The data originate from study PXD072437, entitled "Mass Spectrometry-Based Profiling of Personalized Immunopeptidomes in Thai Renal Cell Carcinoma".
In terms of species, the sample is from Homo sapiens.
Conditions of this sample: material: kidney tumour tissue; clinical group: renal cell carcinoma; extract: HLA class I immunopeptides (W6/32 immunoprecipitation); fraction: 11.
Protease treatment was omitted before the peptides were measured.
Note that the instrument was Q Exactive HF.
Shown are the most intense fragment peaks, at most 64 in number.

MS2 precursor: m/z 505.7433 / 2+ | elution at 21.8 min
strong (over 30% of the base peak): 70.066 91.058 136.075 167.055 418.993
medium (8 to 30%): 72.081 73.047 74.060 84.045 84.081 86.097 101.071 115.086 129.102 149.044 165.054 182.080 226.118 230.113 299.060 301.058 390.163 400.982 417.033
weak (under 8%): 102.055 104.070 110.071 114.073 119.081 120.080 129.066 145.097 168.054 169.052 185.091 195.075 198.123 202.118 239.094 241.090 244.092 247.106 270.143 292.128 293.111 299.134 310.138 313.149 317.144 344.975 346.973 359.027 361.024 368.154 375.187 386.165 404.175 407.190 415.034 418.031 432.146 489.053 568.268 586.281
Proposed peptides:
- TQSSISPQY - 0.99
Modified residues: none
Formula: C43H67N11O17
Calculated monoisotopic mass: 1009.4716 Da
Precursor error: +0.4 ppm
Cleavages seen: 6 of 8
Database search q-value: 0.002
Protein: Cytoplasmic FMR1-interacting protein 2 (CYFIP2, Q96F07)
Position in protein: 335-343
Taxon: Homo sapiens
Explained peaks: 70.066 [Imm-P], 74.060 [a1], 84.045 [Imm-Q-NH3], 86.097 [Imm-L/I], 101.071 [Imm-Q], 136.075 [Imm-Y], 182.080 [y1], 202.118 [a2], 230.113 [b2], 292.128 [y2-H2O], 293.111 [y2-NH3], 299.134 [b3-H2O], 310.138 [y2], 313.149 [SPQ internal], 317.144 [b3], 375.187 [SSIS internal], 386.165 [b4-H2O], 390.163 [y3-NH3], 404.175 [b4], 407.190 [y3], 586.281 [b6-H2O]